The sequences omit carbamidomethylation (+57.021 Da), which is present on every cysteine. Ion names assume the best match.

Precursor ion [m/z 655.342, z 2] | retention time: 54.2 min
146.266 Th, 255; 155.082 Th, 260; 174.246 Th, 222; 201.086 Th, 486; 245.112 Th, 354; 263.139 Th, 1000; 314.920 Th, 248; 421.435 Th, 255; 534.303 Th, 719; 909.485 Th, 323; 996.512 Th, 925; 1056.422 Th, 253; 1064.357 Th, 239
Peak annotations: {"y4": 534.303, "y7": 909.485, "y8": 996.512, "b2": 201.086, "internal-YV": 263.139}
Best hit: AELSDFLPYVR
Chance of being right: 0.90
Mods: none | Formula: C61H92N14O18 | Calculated mass: 1308.6714 Da | Share of listed intensity explained: 62% | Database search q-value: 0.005 | Neutral mass: 1308.669 Da | Residues the ladder does not order: A1-E2, D5-L7, P8-R11

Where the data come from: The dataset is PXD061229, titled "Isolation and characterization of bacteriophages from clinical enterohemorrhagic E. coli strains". Eight temperate bacteriophages isolated from clinical enterohemorrhagic E. coli isolates were characterized by genome sequencing, electron microscopy and receptor identification. Proteomics of CsCl-purified phage particles confirmed which predicted phage proteins are present in the virions. Each run is one purified phage. Sample conditions: organism: Escherichia phage; strain: phi419; material: CsCl-purified phage particles; shiga toxin gene: stx2a present. Proteins were proteolysed with trypsin. The peptide ions were fragmented by HCD; the mass spectrometer was Orbitrap Fusion Lumos.